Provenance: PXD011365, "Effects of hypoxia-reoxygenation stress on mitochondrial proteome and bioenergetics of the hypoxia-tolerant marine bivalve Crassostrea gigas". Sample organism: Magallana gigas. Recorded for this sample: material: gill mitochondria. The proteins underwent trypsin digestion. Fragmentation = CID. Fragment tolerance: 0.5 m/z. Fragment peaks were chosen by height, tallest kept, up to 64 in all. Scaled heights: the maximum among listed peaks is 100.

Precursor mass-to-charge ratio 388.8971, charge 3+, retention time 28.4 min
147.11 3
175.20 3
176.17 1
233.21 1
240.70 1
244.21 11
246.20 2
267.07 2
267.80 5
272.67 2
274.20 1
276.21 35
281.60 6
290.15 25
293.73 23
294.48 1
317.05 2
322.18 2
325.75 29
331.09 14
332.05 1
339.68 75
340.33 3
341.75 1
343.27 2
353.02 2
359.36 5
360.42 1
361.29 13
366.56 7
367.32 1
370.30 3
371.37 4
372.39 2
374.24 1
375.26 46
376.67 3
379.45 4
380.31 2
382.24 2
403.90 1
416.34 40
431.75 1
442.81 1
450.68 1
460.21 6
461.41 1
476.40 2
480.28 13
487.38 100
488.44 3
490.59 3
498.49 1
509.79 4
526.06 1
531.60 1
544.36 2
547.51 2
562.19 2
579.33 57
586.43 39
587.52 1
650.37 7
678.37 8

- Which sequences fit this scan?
  VHDQVVAGLVK
P(correct): 0.99

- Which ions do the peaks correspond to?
  147.11 [y1]; 244.21 [y5++]; 290.15 [b5++]; 293.73 [y6++]; 331.09 [b6-H2O++ or b6-NH3++]; 339.68 [b6++]; 359.36 [y3]; 360.42 [y3 M+1]; 375.26 [b7++]; 416.34 [y4]; 460.21 [b9++]; 480.28 [b4]; 487.38 [y5]; 488.44 [y5 M+1]; 509.79 [b10++]; 579.33 [b5]; 586.43 [y6]; 587.52 [y6 M+1]; 678.37 [b6]